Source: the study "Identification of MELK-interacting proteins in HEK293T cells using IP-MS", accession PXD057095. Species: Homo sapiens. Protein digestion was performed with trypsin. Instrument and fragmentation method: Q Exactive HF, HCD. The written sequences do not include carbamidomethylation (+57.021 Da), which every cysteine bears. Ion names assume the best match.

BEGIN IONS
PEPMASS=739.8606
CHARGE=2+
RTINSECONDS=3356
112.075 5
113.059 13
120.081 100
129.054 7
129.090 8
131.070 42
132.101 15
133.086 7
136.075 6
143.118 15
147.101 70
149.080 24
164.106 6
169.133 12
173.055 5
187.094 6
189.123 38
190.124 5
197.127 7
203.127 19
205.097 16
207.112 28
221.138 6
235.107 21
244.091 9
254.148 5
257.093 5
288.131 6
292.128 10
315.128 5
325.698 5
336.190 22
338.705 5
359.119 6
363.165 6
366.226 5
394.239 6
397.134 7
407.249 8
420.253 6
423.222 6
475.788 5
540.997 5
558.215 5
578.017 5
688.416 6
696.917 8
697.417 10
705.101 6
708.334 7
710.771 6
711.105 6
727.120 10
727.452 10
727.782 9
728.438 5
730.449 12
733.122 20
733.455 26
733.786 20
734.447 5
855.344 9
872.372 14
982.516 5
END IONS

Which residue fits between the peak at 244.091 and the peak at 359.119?
The difference is 115.028, which corresponds to aspartate (D), residue mass 115.027.

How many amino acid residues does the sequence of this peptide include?
15 residues in total.

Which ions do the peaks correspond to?
- 120.081: imm. F
- 189.123: y2
- 336.190: y3
- 132.101: y1
- 872.372: b9
- 292.128: internal SFG
- 244.091: b3
- 855.344: b9-NH3
- 359.119: b4
- 363.165: internal ASFG
- 423.222: y4
- 315.128: internal ADQ
- 558.215: b6
- 173.055: b2
- 190.124: y2 13C

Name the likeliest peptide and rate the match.
GDADQASNILASFGL
P(correct): 0.99

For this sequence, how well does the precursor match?
The theoretical value, m/z 739.8597, yields a relative error of +1.2 ppm.